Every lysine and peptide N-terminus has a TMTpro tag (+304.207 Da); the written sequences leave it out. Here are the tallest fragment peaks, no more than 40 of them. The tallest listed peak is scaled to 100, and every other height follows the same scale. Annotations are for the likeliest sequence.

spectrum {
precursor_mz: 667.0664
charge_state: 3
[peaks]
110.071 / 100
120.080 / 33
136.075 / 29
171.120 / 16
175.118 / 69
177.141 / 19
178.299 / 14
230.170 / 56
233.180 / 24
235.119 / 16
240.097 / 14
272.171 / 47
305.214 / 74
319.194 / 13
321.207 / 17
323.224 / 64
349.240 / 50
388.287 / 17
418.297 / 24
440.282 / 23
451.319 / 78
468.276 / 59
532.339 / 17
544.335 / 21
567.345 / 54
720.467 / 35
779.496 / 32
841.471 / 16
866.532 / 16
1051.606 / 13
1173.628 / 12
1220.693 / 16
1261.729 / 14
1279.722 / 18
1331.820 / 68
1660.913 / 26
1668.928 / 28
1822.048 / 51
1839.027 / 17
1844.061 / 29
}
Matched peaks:
* 175.12 = y1
* 720.47 = y3
* 1220.69 = y8
* 468.28 = b1
* 567.35 = b2
* 779.50 = b4
* 866.53 = b5
* 1051.61 = b7
* 1279.72 = b9
* 136.08 = y2-NH3 2+
* 440.28 = a1
* 305.21 = intact tag
Match: YVVISQGLDKP[Oxidation]R, probability 0.90
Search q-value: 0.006 | Stretches of unproven order: V3-I4, Q6-G7, L8-D9, K10-P11

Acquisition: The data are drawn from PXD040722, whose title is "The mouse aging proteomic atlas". The sample was prepared from Mus musculus. The sample: strain: C57BL/6J; genotype: wild type; mixed in run: ages 6, 15, 24 and 30 months. The proteins were cleaved with trypsin. MS instrument: Orbitrap Fusion Lumos.